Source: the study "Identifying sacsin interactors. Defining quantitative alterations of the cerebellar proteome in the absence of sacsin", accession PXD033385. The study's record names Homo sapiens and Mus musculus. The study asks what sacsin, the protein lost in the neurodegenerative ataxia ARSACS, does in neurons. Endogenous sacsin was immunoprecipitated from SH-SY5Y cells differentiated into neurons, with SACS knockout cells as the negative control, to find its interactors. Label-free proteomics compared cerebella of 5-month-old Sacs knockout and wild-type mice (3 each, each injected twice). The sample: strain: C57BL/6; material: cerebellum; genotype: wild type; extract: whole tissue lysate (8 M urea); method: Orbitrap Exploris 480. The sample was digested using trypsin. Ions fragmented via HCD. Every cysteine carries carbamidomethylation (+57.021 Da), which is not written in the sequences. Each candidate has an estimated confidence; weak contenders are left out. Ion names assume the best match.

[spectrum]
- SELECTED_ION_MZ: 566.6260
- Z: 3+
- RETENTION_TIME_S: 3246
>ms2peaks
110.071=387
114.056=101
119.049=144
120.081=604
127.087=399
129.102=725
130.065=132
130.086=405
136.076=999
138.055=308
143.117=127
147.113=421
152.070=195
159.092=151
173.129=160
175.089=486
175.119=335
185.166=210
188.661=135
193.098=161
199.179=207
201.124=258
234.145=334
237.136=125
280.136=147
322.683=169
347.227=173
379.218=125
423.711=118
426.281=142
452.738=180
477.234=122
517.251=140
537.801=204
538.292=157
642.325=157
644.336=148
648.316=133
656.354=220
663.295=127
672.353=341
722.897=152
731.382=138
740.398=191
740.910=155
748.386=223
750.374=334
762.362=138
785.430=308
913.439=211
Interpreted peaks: 147.113 y1 +K; 234.145 y2 +S; 347.227 y3 +L; 750.374 y6 +SNW(+15.99); 913.439 y7 +Y; 740.398 y12++; 280.136 b5++; 672.353 b6 +I; 785.430 b7 +L; 129.102 y1-H2O; 130.086 y1-NH3; 136.076 immonium Y; 159.092 immonium W
Possible identities:
1. AM(+15.99)SRPILYSNW(+15.99)LSK (prob. 65%)